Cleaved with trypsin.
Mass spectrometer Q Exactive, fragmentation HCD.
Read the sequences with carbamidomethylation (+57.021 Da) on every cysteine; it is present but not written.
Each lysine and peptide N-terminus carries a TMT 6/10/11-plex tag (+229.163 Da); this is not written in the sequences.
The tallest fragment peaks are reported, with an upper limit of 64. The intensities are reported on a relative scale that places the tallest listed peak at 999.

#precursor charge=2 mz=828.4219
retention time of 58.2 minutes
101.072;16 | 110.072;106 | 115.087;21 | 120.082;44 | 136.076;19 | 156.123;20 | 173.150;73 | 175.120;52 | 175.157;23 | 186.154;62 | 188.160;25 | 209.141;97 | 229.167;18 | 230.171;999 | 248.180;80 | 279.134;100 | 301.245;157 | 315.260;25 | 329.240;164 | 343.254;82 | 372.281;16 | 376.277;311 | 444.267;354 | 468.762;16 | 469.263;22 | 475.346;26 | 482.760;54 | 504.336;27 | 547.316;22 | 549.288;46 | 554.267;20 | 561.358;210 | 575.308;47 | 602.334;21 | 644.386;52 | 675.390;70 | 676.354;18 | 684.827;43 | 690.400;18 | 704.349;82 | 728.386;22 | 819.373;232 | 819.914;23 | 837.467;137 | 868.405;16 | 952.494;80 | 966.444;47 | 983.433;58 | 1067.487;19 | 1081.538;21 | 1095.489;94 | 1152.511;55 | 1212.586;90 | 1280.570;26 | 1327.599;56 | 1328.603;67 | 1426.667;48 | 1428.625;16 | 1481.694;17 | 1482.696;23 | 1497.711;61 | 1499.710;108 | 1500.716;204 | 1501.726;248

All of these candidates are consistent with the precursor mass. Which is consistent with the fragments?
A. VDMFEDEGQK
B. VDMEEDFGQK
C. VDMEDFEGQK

The answer is C. In terms of matched b and y ions, the counts are 14 for A, 14 for B and 18 for C.

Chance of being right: 99%
What each peak is: 230.17: intact tag, 444.27: b2, 376.28: y1, 819.37: b5, 561.36: y3, 329.24: b1, 301.25: a1, 837.47: y5, 1095.49: b7, 1212.59: y8, 704.35: b4, 952.49: y6, 1328.60: y9 iso1, 1327.60: y9, 1152.51: b8, 575.31: b3, 966.44: b6, 120.08: imm F, 504.34: y2, 1280.57: b9, 819.91: p-NH3²⁺, 547.32: a3, 1081.54: y7, 1067.49: a7, 676.35: a4, 690.40: y4, 101.07: imm Q